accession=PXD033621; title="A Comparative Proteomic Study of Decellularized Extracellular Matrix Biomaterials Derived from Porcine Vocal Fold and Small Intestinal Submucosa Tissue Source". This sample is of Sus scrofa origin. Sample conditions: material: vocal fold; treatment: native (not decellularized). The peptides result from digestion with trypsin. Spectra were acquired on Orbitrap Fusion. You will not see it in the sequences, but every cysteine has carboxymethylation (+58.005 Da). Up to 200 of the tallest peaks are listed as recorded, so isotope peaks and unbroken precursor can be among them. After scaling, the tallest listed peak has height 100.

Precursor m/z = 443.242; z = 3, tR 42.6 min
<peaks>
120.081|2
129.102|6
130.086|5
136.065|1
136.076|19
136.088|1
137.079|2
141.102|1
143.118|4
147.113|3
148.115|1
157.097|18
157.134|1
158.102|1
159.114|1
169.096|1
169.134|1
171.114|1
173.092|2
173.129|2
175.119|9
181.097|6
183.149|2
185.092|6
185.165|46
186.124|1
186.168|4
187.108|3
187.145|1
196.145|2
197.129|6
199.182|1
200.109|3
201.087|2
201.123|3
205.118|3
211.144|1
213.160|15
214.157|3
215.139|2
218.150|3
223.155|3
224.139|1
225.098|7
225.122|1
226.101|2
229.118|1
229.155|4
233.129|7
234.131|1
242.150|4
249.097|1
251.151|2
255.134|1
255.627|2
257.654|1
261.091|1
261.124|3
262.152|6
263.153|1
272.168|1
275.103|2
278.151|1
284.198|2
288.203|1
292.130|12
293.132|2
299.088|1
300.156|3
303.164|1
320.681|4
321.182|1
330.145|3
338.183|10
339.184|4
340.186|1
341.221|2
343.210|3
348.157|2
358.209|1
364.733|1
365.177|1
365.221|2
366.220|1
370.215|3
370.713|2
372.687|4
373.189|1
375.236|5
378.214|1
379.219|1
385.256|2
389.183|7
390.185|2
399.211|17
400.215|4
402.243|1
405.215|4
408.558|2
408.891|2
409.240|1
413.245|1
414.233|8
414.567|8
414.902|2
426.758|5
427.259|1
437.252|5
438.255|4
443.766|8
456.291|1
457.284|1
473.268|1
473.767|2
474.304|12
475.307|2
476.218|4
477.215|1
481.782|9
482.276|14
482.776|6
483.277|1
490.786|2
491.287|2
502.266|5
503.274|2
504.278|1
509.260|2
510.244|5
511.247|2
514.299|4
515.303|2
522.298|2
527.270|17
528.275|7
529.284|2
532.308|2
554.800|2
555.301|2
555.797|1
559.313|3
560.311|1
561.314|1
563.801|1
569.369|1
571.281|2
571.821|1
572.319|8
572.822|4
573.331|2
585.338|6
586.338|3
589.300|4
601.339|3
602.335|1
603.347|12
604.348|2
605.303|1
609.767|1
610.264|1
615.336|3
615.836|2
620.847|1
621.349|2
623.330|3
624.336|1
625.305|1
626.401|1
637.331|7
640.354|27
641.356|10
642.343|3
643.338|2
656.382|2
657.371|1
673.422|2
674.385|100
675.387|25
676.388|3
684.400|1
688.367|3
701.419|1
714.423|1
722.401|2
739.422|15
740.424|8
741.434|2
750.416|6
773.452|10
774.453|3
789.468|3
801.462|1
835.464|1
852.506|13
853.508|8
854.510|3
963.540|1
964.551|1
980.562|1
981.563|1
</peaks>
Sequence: SPYQLVLQHSR (confidence 99%)
Modifications: none
Calculated monoisotopic mass: 1326.7044 Da
Share of listed intensity explained: 39%
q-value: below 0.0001
Order not fixed by the main ion series: none
Assignments: 136.076 [Y immonium] | 137.079 [Y immonium isotope] | 157.097 [a2] | 158.102 [a2 isotope] | 175.119 [y1] | 185.092 [b2] | 200.109 [y3²⁺] | 255.134 [y4-H2O²⁺] | 255.627 [y4-NH3²⁺] | 262.152 [y2] | 263.153 [y2 isotope] | 320.681 [y5²⁺] | 321.182 [y5²⁺ isotope] | 330.145 [b3-H2O] | 341.221 [int. QLV] | 348.157 [b3] | 370.215 [y6²⁺] | 370.713 [y6²⁺ isotope] | 389.183 [int. PYQ] | 390.185 [int. PYQ isotope] | 399.211 [y3] | 400.215 [y3 isotope] | 405.215 [int. YQL] | 414.233 [y10³⁺] | 414.567 [y10³⁺ isotope] | 414.902 [y10³⁺ 2nd isotope] | 426.758 [y7²⁺] | 427.259 [y7²⁺ isotope] | 476.218 [b4] | 481.782 [y8-H2O²⁺] | 482.276 [y8-NH3²⁺] | 482.776 [y8-NH3²⁺ isotope] | 483.277 [y8-NH3²⁺ 2nd isotope] | 490.786 [y8²⁺] | 491.287 [y8²⁺ isotope] | 502.266 [int. PYQL] | 509.260 [y4-H2O] | 510.244 [y4-NH3] | 511.247 [y4-NH3 isotope] | 527.270 [y4] | 528.275 [y4 isotope] | 563.801 [y9-NH3²⁺] | 572.319 [y9²⁺] | 572.822 [y9²⁺ isotope] | 589.300 [b5] | 601.339 [int. PYQLV] | 620.847 [y10²⁺] | 621.349 [y10²⁺ isotope] | 623.330 [y5-NH3] | 624.336 [y5-NH3 isotope] | 640.354 [y5] | 641.356 [y5 isotope] | 688.367 [b6] | 714.423 [int. PYQLVL] | 722.401 [y6-NH3] | 739.422 [y6] | 740.424 [y6 isotope] | 741.434 [y6 2nd isotope] | 852.506 [y7] | 853.508 [y7 isotope] | 854.510 [y7 2nd isotope] | 963.540 [y8-NH3] | 964.551 [y8-NH3 isotope] | 980.562 [y8] | 981.563 [y8 isotope]